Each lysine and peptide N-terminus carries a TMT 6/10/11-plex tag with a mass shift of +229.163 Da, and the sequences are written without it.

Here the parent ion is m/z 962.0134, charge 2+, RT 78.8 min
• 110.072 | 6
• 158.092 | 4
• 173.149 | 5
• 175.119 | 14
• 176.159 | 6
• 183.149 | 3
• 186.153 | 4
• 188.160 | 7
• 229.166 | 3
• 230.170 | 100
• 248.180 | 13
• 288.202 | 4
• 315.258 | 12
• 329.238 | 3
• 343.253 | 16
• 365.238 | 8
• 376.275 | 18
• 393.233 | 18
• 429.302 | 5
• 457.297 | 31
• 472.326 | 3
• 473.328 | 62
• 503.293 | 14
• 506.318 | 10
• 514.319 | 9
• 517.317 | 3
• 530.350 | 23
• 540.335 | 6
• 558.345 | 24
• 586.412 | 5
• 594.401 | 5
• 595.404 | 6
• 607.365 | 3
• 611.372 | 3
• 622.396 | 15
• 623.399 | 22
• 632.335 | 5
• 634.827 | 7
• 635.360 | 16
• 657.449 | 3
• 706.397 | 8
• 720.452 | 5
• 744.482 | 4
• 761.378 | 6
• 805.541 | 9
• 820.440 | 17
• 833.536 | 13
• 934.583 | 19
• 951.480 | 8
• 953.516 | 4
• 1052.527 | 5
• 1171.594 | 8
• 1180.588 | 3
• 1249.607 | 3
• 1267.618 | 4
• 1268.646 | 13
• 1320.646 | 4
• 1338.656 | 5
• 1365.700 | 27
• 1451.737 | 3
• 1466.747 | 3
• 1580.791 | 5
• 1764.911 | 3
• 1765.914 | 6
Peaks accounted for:
ion	m/z
y1 +R	175.119
y5	503.293
y6 +E	632.335
y7 +E	761.378
y11	1171.594
y12 +P	1268.646
y12^2	634.827
y13 +P	1365.700
y14 +T	1466.747
y15 +N	1580.791
b1 +L	343.253
b2 +N	457.297
b3 +T	558.345
y1-NH3	158.092
b3-H2O	540.335
a1	315.258
a2	429.302
a3	530.350
parent-NH3^2	953.516
tag ion	230.170
First choice: LNTPPPLAEEEGLASR - secure
Molecular formula: C81[13C]4H140N21[15N]O28
Mass error: -9.8 ppm
Explained intensity: 46%
Backbone bonds with an ion: 9 of 15
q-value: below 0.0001
Source protein: Ankyrin-1 (ANK1, A0A3Q2H0W2)
Location: 1000-1015

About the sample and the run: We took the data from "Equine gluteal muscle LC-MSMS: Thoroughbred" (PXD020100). Origin (species): Equus caballus. Sample details: strain: Thoroughbred; material: gluteus medius muscle; mixed groups: 5 RER-susceptible and 5 control horses in one TMT11 multiplex. Cleavage enzyme: trypsin. Instrument of acquisition: Q Exactive HF.